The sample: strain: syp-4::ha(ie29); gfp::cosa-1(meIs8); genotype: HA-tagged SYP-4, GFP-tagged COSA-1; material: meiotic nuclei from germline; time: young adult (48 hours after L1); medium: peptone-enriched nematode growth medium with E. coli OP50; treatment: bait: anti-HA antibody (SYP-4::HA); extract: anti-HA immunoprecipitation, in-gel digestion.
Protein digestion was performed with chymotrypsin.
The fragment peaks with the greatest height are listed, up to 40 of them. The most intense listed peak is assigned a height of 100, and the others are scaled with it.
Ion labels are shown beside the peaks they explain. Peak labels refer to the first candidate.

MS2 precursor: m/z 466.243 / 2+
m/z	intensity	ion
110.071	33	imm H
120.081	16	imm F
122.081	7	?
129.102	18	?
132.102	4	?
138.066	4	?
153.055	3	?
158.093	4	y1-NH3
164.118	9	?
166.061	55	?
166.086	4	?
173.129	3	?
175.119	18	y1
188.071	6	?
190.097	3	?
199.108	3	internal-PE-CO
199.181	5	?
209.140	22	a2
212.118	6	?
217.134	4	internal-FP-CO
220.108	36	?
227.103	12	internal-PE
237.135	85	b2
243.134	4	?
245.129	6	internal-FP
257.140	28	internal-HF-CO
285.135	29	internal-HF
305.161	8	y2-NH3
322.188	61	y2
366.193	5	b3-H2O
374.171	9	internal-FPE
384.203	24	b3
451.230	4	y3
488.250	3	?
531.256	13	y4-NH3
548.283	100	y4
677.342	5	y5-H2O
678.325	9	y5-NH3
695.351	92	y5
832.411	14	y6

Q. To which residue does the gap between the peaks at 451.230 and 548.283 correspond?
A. The peaks are 97.053 apart, matching proline (P) with residue mass 97.053.

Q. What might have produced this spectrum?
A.
* VHFPEFR (prob. 99%)